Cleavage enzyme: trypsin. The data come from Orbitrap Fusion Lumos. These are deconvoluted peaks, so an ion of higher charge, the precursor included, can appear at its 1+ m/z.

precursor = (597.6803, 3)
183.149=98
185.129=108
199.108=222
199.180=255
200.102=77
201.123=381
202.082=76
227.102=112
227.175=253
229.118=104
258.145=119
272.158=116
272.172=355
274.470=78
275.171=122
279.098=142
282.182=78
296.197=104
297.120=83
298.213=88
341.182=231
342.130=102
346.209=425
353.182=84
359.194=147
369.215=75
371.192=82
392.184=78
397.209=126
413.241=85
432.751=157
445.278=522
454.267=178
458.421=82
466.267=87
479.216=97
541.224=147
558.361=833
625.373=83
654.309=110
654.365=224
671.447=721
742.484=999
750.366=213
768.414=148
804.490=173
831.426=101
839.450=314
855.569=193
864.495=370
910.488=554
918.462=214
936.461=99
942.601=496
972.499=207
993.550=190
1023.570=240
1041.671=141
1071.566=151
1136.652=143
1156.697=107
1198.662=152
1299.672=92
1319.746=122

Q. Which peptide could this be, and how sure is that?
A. SALSLYDVSLALLVAQK 99%

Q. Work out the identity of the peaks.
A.
  275.17 y2
  346.21 y3
  445.28 y4
  558.36 y5
  671.45 y6
  742.48 y7
  855.57 y8
  942.60 y9
  1041.67 y10
  1156.70 y11
  272.16 b3
  359.19 b4
  750.37 b7
  936.46 b9
  258.15 y2-17
  341.18 b4-18
  454.27 b5-18
  831.43 b8-18
  918.46 b9-18
  185.13 int AL
  199.18 int LL-28
  200.10 int AQ
  201.12 int LS
  227.18 int LL
  279.10 int YD
  298.21 int LAL
  392.18 int LYD
  479.22 int SLYD